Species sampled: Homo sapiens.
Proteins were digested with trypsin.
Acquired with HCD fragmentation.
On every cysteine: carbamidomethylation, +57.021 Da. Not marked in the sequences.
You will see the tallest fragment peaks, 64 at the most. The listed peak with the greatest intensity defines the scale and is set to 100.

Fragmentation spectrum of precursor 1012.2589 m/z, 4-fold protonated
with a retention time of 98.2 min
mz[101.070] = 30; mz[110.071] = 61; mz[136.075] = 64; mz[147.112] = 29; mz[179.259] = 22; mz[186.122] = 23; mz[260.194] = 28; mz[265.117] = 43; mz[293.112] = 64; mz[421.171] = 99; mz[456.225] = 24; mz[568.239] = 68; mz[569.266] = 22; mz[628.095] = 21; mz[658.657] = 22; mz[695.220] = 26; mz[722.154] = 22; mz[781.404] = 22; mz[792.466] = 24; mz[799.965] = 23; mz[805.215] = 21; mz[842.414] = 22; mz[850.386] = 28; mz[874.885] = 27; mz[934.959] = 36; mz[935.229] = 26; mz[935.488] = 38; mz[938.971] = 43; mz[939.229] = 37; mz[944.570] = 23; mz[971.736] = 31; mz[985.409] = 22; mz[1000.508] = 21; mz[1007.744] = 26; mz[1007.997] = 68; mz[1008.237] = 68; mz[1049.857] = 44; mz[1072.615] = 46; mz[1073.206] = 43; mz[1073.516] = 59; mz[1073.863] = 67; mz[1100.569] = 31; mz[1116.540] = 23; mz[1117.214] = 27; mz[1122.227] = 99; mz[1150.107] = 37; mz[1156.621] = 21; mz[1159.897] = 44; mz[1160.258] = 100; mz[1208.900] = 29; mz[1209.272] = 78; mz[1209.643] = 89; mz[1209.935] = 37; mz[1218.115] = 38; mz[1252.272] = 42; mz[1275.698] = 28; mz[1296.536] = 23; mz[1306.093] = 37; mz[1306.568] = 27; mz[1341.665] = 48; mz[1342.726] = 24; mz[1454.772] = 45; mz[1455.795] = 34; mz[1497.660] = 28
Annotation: y1 +K = 147.112, y2 +L = 260.194, y8 = 944.570, y9 +Q = 1072.615, y18++ = 1100.569, y19++ +V = 1150.107, y26+++ = 1049.857, y29+++ +IFA = 1160.258, y30+++ +F = 1209.272, y31++++ +Q = 939.229, b2 +YE = 293.112, b3 +Q = 421.171, b4 +F = 568.239, b12 = 1497.660, b21++ = 1306.093, y20-H2O++ = 1209.643, a2 = 265.117, parent-H2O++++ = 1007.744, parent-NH3++++ = 1007.997, imm(Q) = 101.070, imm(H) = 110.071, imm(Y) = 136.075
Top candidate: YEQFIFADHTNMIHVEN(deam)VYEEILHQILLDETLK
Confidence: uncertain
Also possible: YEQFIFADHTNMIHVENVYEEILHQILLDETLK as its M+1 isotope, outside chance; YEQFIFADHTN(deam)MIHVENVYEEILHQILLDETLK, outside chance
From protein: Protein Niban 1 (NIBAN1, Q9BZQ8)
Residues: 523-555
Observed mass: 4045.006 Da